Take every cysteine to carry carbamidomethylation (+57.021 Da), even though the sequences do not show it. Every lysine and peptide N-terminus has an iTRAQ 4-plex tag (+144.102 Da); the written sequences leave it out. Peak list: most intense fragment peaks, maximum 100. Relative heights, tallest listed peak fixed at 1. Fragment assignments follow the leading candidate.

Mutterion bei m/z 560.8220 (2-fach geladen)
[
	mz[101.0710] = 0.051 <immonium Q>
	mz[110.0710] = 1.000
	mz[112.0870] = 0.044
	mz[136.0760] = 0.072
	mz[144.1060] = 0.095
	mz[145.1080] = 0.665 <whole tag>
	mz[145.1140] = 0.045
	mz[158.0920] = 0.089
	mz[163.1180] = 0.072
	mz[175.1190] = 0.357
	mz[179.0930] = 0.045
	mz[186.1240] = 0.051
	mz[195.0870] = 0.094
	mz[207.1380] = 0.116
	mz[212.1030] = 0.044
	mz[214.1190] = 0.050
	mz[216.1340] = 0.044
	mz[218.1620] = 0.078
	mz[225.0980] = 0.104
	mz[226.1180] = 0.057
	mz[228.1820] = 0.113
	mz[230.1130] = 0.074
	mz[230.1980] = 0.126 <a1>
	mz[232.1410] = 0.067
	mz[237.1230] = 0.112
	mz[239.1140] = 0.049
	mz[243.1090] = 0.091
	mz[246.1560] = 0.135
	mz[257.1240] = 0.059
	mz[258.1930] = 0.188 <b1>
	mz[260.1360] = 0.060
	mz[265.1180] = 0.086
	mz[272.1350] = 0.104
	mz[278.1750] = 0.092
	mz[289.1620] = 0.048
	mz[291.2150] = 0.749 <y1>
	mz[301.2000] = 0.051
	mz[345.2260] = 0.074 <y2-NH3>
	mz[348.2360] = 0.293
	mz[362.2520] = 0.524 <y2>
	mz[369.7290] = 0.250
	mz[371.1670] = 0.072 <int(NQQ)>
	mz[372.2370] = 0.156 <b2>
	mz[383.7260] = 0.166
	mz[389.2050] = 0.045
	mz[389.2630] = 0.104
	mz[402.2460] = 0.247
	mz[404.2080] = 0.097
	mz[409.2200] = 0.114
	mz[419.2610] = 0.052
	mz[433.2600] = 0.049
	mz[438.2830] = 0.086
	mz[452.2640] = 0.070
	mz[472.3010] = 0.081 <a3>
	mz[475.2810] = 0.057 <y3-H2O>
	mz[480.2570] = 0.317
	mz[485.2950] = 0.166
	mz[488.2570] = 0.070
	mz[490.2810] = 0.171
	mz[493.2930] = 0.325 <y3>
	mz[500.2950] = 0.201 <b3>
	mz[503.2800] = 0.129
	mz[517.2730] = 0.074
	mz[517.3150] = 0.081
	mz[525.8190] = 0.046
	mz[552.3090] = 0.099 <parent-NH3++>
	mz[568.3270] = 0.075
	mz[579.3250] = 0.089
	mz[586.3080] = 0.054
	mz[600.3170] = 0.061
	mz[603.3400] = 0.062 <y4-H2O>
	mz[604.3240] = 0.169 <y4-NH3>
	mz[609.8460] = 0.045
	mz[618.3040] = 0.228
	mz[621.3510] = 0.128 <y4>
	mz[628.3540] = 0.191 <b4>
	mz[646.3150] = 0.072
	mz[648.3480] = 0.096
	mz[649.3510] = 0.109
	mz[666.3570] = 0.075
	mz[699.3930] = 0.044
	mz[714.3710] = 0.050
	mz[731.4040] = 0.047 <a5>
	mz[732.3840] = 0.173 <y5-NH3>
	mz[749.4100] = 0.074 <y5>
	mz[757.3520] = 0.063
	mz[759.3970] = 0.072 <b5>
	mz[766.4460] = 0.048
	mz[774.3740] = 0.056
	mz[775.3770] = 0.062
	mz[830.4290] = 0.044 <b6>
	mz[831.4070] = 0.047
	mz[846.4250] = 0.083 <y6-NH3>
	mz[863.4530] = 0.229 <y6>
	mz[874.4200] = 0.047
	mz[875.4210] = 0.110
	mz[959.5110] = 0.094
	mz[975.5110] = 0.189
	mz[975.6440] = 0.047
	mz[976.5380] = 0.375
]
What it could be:
1. LNQQMAK (confidence 99%)
Monoisotopic mass: 1119.6314 Da; Precursor error: -1.7 ppm; Intensity explained: 36%; Backbone bonds with an ion: 6 of 6

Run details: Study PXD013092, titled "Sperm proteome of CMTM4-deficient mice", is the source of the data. Sampled organism(s): Mus musculus. Recorded for this sample: material: sperm; itraq mix: Cmtm4 knockout and wild type. Enzymatic digestion was performed using trypsin. Acquisition was done on Q Exactive.